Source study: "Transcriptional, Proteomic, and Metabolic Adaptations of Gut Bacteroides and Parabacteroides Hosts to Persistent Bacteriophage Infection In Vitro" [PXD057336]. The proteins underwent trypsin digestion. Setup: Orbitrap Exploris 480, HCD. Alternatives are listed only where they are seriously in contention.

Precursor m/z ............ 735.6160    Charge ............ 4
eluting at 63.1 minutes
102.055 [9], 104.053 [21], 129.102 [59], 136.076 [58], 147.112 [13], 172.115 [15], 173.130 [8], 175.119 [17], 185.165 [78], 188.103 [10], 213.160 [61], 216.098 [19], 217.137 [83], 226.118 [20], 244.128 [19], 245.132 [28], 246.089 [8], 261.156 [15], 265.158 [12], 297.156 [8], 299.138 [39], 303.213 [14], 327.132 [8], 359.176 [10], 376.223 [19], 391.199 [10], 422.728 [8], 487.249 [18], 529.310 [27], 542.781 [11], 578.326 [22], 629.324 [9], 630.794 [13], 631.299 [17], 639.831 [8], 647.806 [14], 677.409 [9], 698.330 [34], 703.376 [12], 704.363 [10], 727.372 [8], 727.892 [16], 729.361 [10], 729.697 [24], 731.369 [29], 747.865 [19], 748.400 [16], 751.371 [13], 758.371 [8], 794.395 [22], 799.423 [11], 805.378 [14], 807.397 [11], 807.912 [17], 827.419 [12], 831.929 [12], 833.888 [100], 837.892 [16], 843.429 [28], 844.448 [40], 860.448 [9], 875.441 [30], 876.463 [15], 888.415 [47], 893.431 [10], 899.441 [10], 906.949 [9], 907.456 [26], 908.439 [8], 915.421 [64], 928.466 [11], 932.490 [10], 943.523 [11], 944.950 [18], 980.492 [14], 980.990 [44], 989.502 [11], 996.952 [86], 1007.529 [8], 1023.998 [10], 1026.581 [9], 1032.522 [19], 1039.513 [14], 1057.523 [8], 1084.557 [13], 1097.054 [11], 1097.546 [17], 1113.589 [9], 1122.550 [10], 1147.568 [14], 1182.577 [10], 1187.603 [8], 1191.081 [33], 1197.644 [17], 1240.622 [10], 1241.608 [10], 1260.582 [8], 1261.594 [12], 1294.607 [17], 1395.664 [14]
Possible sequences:
  MINTVSTESNLSGLNKEDFQKDINNK, 90%
Modifications: none
Error: +0.2 ppm
Intensity explained: 27%
Bond coverage: 12 of 25
Order not shown by the fragments: M1-I2, S9-L11, G13-I23
Fragment matches: 217.137 a2, 129.102 y1-18, 1191.081 y21^2, 875.441 y15^2, 731.369 parent-17^4, 245.132 b2, 794.395 y21^3, 104.053 imm(M), 244.128 y2-17, 1032.522 y18^2, 1097.546 y19^2 M+1, 261.156 y2, 980.492 y17-17^2, 1147.568 y20^2, 147.112 y1, 831.929 y14^2, 827.419 y22^3, 1261.594 b12-17 M+1, 1097.054 y19^2, 989.502 y8-17, 1023.998 y18-17^2, 1240.622 y22^2, 1182.577 y21-17^2, 188.103 y3^2, 359.176 b3, 729.361 b7-18, 102.055 imm(E), 1260.582 b12-17
Probably mixed in: DKFQAINEANEVLSDPEKR (3+), giving 175.119 y1, 303.213 y2, 391.199 b3, 529.310 y4, 703.376 b6, 844.448 y7, 943.523 y8